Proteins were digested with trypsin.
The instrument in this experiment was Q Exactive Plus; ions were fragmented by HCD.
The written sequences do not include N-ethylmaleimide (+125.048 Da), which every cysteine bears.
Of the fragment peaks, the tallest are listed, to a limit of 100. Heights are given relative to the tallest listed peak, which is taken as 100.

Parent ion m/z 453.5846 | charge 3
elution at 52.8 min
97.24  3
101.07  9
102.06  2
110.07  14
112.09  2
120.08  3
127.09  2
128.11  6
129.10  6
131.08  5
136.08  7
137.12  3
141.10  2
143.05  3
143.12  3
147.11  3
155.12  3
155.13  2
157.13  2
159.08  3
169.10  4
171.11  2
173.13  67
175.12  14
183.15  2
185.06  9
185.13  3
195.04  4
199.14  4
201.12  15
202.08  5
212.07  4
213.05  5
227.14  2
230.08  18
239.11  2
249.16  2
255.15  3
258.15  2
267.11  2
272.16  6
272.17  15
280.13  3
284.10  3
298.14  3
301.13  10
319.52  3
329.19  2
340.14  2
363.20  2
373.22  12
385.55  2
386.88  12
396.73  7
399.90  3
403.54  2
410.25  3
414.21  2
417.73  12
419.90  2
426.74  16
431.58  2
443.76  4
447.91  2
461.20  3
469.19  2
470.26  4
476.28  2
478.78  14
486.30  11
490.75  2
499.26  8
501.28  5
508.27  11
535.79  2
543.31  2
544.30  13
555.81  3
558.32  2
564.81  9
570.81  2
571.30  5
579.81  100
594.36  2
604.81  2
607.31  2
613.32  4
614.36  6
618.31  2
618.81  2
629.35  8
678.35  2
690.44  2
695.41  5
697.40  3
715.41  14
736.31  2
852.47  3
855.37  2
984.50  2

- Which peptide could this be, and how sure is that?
  1) TVAMHEVFLRR, 99%

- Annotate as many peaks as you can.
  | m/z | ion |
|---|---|
| 102.06 | E immonium |
| 110.07 | H immonium |
| 112.09 | R-NH3 immonium |
| 120.08 | F immonium |
| 143.12 | int(VA-CO) |
| 171.11 | int(VA) |
| 173.13 | a2 |
| 175.12 | y1 |
| 201.12 | b2 |
| 239.11 | int(HE-CO) |
| 267.11 | int(HE) |
| 272.16 | b3 |
| 340.14 | int(AMH) |
| 363.20 | y8 3+ |
| 386.88 | y9 3+ |
| 410.25 | y6 2+ |
| 419.90 | y10 3+ |
| 447.91 | parent-NH3 3+ |
| 469.19 | int(AMHE) |
| 470.26 | y7-NH3 2+ |
| 478.78 | y7 2+ |
| 544.30 | y8 2+ |
| 570.81 | y9-H2O 2+ |
| 571.30 | y9-NH3 2+ |
| 579.81 | y9 2+ |
| 629.35 | y10 2+ |
| 690.44 | y5 |
Probable second peptide in the scan: DNLYHTQLTPR, 3+, precursor 453.23. Ions: b2 230.08, y2 272.17, y3 373.22, y4 486.30, y5 614.36, y6 715.41, y7 852.47